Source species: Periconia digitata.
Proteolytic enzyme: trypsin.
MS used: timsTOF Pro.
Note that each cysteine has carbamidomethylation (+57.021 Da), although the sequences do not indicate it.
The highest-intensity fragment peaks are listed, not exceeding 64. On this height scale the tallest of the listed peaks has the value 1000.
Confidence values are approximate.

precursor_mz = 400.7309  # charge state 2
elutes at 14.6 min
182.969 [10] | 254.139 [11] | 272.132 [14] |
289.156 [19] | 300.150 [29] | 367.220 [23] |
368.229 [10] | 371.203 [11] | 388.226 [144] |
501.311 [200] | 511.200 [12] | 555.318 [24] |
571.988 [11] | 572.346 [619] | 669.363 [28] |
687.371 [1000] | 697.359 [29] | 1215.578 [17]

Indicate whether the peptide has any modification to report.
No modifications to list.

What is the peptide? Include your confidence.
LDALVNR (confidence 0.99)

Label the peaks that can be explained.
687.371 → y6
572.346 → y5
501.311 → y4
388.226 → y3
300.150 → b3
669.363 → y6-H2O
555.318 → y5-NH3
289.156 → y2
272.132 → y2-NH3
371.203 → y3-NH3

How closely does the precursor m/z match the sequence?
Calculated m/z 400.7349 implies an error of -9.9 ppm.

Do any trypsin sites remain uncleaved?
None present.

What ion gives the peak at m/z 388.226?
The identity of the m/z 388.226 peak is y3: the last 3 residues (VNR), charge 1+.